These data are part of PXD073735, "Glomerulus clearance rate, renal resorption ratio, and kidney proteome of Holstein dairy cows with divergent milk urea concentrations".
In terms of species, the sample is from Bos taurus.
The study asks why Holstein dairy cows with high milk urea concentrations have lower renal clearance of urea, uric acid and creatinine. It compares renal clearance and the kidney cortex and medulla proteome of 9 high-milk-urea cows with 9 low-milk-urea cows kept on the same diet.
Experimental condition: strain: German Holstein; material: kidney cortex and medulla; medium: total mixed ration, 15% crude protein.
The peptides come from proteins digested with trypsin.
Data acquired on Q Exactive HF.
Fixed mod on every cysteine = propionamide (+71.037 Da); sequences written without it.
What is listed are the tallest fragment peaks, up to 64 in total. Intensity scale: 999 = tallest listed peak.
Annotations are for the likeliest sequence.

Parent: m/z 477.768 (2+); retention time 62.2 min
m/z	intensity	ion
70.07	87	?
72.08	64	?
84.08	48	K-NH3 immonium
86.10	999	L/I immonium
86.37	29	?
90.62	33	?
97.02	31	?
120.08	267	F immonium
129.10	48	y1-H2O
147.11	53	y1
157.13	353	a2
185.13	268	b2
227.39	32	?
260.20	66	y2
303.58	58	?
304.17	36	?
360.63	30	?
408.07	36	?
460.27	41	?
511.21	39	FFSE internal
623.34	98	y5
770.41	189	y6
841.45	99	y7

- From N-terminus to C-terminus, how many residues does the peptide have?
  Residue count: 8.

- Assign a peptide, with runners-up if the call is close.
  IAFFSELK
Confidence: firm

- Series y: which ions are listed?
  y1, y2, y5, y6 and y7.

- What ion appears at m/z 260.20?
  Peak m/z 260.20 -> y2: the last 2 residues (LK), charge 1+.

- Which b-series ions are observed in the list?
  b2.